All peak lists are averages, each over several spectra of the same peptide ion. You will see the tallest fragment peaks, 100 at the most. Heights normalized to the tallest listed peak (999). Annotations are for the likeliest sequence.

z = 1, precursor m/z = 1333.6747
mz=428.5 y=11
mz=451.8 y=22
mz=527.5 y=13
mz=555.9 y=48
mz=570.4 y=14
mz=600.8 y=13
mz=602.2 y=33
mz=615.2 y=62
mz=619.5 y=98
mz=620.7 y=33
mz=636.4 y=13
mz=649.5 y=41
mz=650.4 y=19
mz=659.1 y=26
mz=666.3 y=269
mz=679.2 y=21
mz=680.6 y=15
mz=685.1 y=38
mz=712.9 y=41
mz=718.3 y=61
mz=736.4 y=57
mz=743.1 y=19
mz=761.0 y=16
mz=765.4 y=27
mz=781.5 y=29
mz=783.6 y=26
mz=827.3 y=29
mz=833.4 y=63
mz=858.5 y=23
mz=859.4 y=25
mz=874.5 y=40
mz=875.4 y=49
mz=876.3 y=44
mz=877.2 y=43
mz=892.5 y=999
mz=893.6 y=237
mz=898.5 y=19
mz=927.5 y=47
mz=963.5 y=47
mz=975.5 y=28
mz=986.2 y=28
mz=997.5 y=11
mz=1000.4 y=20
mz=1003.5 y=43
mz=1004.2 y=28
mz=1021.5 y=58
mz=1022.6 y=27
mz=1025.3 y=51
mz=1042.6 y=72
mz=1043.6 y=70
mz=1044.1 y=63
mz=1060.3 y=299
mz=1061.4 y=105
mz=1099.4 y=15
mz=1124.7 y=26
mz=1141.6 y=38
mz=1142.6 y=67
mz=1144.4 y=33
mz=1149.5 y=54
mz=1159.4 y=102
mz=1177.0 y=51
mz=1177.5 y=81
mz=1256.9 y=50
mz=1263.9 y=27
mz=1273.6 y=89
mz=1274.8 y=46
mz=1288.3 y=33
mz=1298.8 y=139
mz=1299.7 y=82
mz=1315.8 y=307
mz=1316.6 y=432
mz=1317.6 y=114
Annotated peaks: y5 (666.3), y7 (892.5), b9 (1060.3), b10 (1159.4), precursor-18 (1315.8), precursor-17 (1316.6), y7 iso1 (893.6), b9 iso1 (1061.4)
Likeliest peptide: ALKEPENYDVR (99%)
Calculated monoisotopic mass: 1332.6674 Da
Share of listed intensity explained: 51%
Source protein: NADPH-dependent aldehyde reductase YqhD (yqhD, Q46856)

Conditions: organism=Escherichia coli. Tandem mass spectra were obtained by CID. Fragment m/z values are accurate only to about 0.5.